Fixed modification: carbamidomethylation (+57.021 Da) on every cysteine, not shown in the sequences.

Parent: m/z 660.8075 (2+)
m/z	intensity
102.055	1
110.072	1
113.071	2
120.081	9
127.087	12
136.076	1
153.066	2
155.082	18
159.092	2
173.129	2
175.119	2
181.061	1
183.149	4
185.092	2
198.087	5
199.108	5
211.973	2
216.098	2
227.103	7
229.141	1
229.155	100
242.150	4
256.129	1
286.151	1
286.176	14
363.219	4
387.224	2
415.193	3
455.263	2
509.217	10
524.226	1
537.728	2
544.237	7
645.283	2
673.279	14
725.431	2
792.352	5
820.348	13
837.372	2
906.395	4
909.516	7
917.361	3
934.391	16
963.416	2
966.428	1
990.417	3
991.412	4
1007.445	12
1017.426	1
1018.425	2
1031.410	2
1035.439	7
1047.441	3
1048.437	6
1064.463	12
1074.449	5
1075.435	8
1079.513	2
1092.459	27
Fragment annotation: 229.155 = y2, 286.176 = y3, 387.224 = y4, 286.151 = b2, 415.193 = b3, 544.237 = b4, 673.279 = b5, 820.348 = b6, 934.391 = b7, 1035.439 = b8, 1092.459 = b9, 917.361 = b7-NH3, 1017.426 = b8-H2O, 509.217 = b8-H2O^2, 1074.449 = b9-H2O, 1075.435 = b9-NH3, 537.728 = b9-H2O^2, 645.283 = a5, 792.352 = a6, 906.395 = a7, 1007.445 = a8, 1064.463 = a9, 127.087 = internal-GP-CO, 155.082 = internal-GP, 198.087 = internal-NT-H2O, 216.098 = internal-NT, 256.129 = internal-TGP, 102.055 = immonium E, 120.081 = immonium F
First choice: REEEEFNTGPL (confidence 99%)
Modified residues: none
Precursor mass error: +0.8 ppm
Intensity explained: 79%
Cleavages seen: 8 of 10
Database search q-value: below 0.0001
Taxon: Homo sapiens
Observed mass: 1319.600 Da
Termini: one end was not made by the enzyme
Residues the ladder does not order: R1-E2, P10-L11

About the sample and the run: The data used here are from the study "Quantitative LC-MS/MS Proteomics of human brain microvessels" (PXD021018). This one is from Homo sapiens. Experimental condition: material: brain microvessels; extract: tryptic peptides (FASP). Protease used: trypsin. The spectra come from Q Exactive HF, and fragmentation was by HCD.